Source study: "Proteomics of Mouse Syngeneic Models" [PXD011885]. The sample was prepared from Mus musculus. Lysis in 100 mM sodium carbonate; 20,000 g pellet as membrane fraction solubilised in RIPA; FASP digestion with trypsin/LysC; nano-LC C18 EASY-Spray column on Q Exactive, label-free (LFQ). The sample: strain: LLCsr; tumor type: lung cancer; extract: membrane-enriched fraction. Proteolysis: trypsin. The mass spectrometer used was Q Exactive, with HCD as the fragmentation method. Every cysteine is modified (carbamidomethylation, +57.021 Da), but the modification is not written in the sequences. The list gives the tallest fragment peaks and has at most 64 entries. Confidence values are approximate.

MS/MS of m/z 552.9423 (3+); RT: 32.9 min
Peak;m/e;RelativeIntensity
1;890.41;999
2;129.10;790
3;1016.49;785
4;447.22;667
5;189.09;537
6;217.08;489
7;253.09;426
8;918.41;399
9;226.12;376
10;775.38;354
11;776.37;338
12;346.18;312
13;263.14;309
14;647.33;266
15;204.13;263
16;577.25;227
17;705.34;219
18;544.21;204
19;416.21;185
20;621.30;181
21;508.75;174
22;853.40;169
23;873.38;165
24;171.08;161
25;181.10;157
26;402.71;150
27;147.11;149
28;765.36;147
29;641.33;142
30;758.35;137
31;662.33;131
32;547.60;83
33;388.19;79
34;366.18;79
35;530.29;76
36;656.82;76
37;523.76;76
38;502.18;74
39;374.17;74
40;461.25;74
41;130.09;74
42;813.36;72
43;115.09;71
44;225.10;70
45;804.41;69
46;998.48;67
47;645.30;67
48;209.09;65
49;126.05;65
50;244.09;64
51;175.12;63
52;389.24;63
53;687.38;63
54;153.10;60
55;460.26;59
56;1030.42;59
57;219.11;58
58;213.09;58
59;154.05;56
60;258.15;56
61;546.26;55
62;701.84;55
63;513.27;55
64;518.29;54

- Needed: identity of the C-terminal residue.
  The residue is lysine (K).

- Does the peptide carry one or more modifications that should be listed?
  No, there is none to report.

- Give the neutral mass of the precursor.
  Neutral mass: 1655.805 Da; formula: (m/z − 1.00728) × 3.

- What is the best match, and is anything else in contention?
  KTDAPQPDVKDEEGK, 99%

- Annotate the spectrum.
  y1-H2O at 129.10, y9 at 1016.49, y2 at 204.13, y5 at 577.25, y6 at 705.34, b4 at 416.21, y11^2 at 621.30, y9^2 at 508.75, b8 at 853.40, y7^2 at 402.71, y1 at 147.11, b6 at 641.33, y12^2 at 656.82, y1-NH3 at 130.09, y7 at 804.41, y9-H2O at 998.48, b5 at 513.27

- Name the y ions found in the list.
  y1, y2, y5, y6, y7, y9, y11 and y12.